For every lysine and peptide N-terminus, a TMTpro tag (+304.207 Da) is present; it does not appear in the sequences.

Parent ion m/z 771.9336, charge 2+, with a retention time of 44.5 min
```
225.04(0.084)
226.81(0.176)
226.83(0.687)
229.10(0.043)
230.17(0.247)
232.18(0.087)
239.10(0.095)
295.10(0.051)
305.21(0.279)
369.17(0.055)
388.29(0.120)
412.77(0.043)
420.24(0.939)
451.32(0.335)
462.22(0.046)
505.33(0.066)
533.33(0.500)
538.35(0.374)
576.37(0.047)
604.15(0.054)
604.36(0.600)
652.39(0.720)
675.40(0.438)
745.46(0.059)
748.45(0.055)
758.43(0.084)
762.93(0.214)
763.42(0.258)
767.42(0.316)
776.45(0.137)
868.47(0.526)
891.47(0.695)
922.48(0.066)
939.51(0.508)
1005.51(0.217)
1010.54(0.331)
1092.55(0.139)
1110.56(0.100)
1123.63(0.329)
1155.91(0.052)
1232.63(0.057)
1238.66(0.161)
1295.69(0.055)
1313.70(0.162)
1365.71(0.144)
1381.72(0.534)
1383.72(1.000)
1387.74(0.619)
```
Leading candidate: DLAATDNSK, near certain, 99%
Mods: only the fixed ones
Peak labels: 305.21 -> intact tag; 420.24 -> b1+; 451.32 -> y1+; 505.33 -> a2+; 533.33 -> b2+; 538.35 -> y2+; 576.37 -> a3+; 604.36 -> b3+; 652.39 -> y3+; 675.40 -> b4+; 748.45 -> a5+; 758.43 -> b5-H2O+; 762.93 -> prec-H2O++; 763.42 -> prec-NH3++; 767.42 -> y4+; 776.45 -> b5+; 868.47 -> y5+; 891.47 -> b6+; 922.48 -> y6-NH3+; 939.51 -> y6+; 1005.51 -> b7+; 1010.54 -> y7+; 1092.55 -> b8+; 1123.63 -> y8+

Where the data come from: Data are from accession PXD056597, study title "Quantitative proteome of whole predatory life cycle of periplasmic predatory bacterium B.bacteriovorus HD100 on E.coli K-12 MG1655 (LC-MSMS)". Organism(s): Bdellovibrio bacteriovorus HD100. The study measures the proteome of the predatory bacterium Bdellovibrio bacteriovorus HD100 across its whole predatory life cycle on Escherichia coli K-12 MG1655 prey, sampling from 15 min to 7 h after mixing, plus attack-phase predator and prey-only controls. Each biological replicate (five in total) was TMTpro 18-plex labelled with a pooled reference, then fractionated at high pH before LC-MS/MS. Proteolysis: trypsin. Data were collected on Orbitrap Fusion Lumos.